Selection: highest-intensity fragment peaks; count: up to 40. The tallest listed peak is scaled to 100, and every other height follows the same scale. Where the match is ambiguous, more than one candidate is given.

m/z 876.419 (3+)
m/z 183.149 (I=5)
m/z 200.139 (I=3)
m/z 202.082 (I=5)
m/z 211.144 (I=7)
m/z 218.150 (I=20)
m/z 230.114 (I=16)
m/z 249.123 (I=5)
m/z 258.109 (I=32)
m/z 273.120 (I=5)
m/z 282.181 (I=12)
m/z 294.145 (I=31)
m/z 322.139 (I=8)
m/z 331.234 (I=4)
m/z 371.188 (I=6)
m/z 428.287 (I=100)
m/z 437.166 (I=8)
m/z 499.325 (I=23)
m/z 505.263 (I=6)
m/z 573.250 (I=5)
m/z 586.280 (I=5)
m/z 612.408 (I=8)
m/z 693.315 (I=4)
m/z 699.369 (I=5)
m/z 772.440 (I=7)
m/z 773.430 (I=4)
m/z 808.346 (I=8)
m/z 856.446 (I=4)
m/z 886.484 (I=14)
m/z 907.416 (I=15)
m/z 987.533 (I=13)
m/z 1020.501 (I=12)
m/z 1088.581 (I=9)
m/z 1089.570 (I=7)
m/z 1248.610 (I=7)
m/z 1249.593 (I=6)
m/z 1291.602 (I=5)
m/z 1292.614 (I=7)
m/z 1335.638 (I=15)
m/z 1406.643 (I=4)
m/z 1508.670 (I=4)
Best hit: (+57.02)-TYDGKADVISNASC(+57.02)TTNC(+57.02)LAPLAK
Assignment confidence: 70%
Ion assignments:
183.149 int(PL-28)
200.139 y2-18
202.082 int(SN)
211.144 int(PL)
218.150 y2
273.120 int(SNA)
282.181 int(LAP)
294.145 a2
322.139 b2
331.234 y3
428.287 y4
437.166 b3
499.325 y5
612.408 y6
693.315 b6
772.440 y7
808.346 b7
886.484 y8
907.416 b8
987.533 y9
1020.501 b9
1088.581 y10
1248.610 y11
1292.614 b12
1335.638 y12

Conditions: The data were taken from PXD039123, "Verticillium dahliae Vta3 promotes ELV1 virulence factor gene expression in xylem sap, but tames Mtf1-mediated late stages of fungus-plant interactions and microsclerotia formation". The sample was prepared from Verticillium dahliae JR2. Conditions of this sample: strain: JR2; material: mycelium; medium: potato dextrose medium; time: 5 days growth; extract: GFP-Trap pull-down eluate. Digestion: trypsin. MS instrument: Q Exactive HF. Peaks come from MaxQuant's processed lists, in which most multiply charged fragments are given as 1+.